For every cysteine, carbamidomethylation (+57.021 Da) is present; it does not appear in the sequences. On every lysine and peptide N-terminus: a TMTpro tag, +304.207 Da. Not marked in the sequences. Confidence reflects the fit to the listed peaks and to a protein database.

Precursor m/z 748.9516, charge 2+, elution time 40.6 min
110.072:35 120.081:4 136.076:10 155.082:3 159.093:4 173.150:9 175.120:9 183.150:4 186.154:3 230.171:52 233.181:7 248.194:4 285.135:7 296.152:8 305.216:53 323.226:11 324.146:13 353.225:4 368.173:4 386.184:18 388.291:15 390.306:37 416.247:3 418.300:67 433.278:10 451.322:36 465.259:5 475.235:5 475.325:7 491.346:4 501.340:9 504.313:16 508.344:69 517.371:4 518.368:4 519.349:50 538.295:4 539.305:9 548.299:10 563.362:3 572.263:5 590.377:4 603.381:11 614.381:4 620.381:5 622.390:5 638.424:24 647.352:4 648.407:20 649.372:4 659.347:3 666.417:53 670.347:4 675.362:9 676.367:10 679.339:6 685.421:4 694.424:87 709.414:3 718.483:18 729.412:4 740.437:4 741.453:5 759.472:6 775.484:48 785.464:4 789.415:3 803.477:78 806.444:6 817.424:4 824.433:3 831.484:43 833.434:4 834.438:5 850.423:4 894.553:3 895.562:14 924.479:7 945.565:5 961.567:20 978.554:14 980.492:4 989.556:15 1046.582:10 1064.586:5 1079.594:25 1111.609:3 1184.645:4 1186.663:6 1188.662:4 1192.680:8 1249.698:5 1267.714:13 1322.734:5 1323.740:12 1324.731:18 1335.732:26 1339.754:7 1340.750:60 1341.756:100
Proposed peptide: ITFHWGK - 99%
Mass error: +6.0 ppm; Intensity explained: 57%; Bond coverage: 6 of 6; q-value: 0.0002; Organism: Mus musculus; Neutral mass: 1495.889 Da; Order not shown by the fragments: none
Peak labels: y1+ 451.32, y2+ 508.34, y3+ 694.42, y4+ 831.48, y4++ 416.25, y5+ 978.55, y6+ 1079.59, b1+ 418.30, b2+ 519.35, b3+ 666.42, b4+ 803.48, b5+ 989.56, b6+ 1046.58, b2-H2O+ 501.34, b3-H2O+ 648.41, b4-H2O+ 785.46, a1+ 390.31, a3+ 638.42, a4+ 775.48, a5+ 961.57, precursor-NH3++ 740.44, int(FH) 285.14, int(HW-CO) 296.15, int(HW) 324.15, int(TFH-H2O) 368.17, int(TFH) 386.18, int(TFHW) 572.26, immonium H 110.07, immonium F 120.08, immonium W 159.09, whole tag 305.22

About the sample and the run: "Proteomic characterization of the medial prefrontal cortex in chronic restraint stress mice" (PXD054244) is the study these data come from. Sample source (organism): Mus musculus. Recorded for this sample: material: medial prefrontal cortex. For digestion, trypsin was used. MS instrument: Orbitrap Fusion Lumos.